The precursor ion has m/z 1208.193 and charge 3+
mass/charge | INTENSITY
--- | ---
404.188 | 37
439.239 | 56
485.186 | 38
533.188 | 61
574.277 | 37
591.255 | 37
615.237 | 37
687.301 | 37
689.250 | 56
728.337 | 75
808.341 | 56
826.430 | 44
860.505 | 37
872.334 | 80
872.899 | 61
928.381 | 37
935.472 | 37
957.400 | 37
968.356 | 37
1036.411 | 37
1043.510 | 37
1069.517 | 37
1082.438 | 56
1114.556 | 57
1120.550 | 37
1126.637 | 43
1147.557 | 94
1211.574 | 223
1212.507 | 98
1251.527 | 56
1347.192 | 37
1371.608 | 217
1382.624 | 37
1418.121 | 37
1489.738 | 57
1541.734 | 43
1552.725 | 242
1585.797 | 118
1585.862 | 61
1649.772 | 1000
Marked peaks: y13++ = 728.337, y14 +P = 1552.725, y15 +P = 1649.772, y20++ = 1120.550
Shortlist:
#1 TVSDC[Carbamidomethyl]C[Carbamidomethyl]PDFWDFC[Carbamidomethyl]LGIPPPFPPVQGC[Carbamidomethyl]M[Oxidation]HGGR 0.60
Neutral mass: 3621.557 Da

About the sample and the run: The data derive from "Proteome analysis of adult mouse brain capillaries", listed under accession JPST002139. Biological source: Mus musculus. Conditions of this sample: time: adult. Enzyme used for proteolysis: trypsin. MS instrument: TripleTOF 5600.